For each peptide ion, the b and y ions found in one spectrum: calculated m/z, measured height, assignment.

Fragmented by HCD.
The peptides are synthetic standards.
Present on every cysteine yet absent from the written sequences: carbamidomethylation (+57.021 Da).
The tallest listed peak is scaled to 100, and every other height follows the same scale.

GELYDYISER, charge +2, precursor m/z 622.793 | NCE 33
- 175.119 19 = y1
- 187.071 64 = b2
- 300.155 32 = b3
- 304.162 6 = y2
- 391.194 32 = y3
- 463.219 2 = b4
- 504.278 29 = y4
- 578.246 2 = b5
- 667.341 64 = y5
- 741.309 1 = b6
- 782.368 100 = y6
- 945.431 88 = y7
- 1058.515 26 = y8

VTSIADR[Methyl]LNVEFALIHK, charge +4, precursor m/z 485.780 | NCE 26
- 147.113 3 = y1
- 201.123 42 = b2
- 284.172 15 = y2
- 291.192 3 = y5++
- 364.726 10 = y6++
- 397.256 8 = y3
- 492.777 7 = b9++
- 510.340 12 = y4
- 513.960 7 = y13+++
- 542.311 3 = b10++
- 551.654 7 = y14+++
- 580.665 26 = y15+++
- 581.377 13 = y5
- 606.833 6 = b11++
- 614.348 22 = y16+++
- 728.445 30 = y6
- 734.917 9 = y12++
- 770.436 100 = y13++
- 826.978 24 = y14++
- 857.488 14 = y7
- 870.504 3 = b8
- 956.556 2 = y8

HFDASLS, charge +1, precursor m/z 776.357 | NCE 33
- 285.135 100 = b2
- 400.162 40 = b3
- 471.199 37 = b4
- 558.231 26 = b5
- 671.315 16 = b6

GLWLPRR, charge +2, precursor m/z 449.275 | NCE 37
- 171.113 14 = b2
- 175.119 100 = y1
- 271.182 18 = y4++
- 331.220 2 = y2
- 357.192 29 = b3
- 364.222 40 = y5++
- 420.764 11 = y6++
- 428.273 42 = y3
- 470.276 3 = b4
- 541.357 19 = y4
- 723.430 5 = b6
- 727.436 17 = y5

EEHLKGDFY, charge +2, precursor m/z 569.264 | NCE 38
- 182.081 97 = y1
- 259.092 5 = b2
- 329.150 33 = y2
- 396.151 100 = b3
- 405.193 10 = b7++
- 440.222 19 = y7++
- 478.727 3 = b8++
- 509.235 27 = b4
- 629.293 36 = y5
- 637.330 6 = b5
- 694.352 14 = b6
- 742.377 22 = y6
- 809.379 25 = b7
- 879.436 8 = y7
- 956.447 5 = b8

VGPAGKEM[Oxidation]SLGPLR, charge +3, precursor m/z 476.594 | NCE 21
- 157.097 12 = b2
- 385.256 4 = y3
- 442.277 28 = y4
- 552.298 32 = y10++
- 555.361 4 = y5
- 587.816 28 = y11++
- 636.342 68 = y12++
- 664.853 100 = y13++

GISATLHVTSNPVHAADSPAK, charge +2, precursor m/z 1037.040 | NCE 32
- 147.113 12 = y1
- 258.145 14 = b3
- 315.203 58 = y3
- 402.235 90 = y4
- 430.230 17 = b5
- 517.262 17 = y5
- 543.314 12 = b6
- 588.299 35 = y6
- 659.336 49 = y7
- 680.373 81 = b7
- 765.887 46 = y15++
- 779.441 65 = b8
- 796.395 53 = y8
- 822.429 11 = y16++
- 836.426 18 = b17++
- 879.942 13 = b18++
- 963.987 15 = b20++
- 992.516 53 = y10
- 1081.564 41 = b11
- 1106.559 21 = y11
- 1193.591 39 = y12
- 1277.685 35 = b13
- 1294.639 100 = y13
- 1393.707 49 = y14
- 1414.744 20 = b14
- 1530.766 40 = y15
- 1671.845 31 = b17

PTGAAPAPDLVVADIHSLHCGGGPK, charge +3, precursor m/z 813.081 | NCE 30
- 147.113 5 = y1
- 199.108 22 = b2
- 244.166 5 = y2
- 256.129 19 = b3
- 327.166 45 = b4
- 398.203 29 = b5
- 415.230 3 = y5
- 581.793 12 = y11++
- 712.320 16 = y7
- 724.359 7 = y14++
- 825.404 7 = y8
- 830.435 12 = y16++
- 891.457 5 = b10
- 912.436 22 = y9
- 936.475 57 = y18++
- 971.994 5 = y19++
- 1020.520 100 = y20++
- 1049.495 24 = y10
- 1056.039 16 = y21++
- 1120.068 12 = y23++
- 1162.579 5 = y11
- 1170.592 3 = y24++
- 1277.606 12 = y12
- 1348.643 19 = y13

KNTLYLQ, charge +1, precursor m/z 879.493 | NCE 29
- 147.076 5 = y1
- 243.145 6 = b2
- 260.160 5 = y2
- 344.193 8 = b3
- 423.224 8 = y3
- 457.277 26 = b4
- 620.340 56 = b5
- 733.424 100 = b6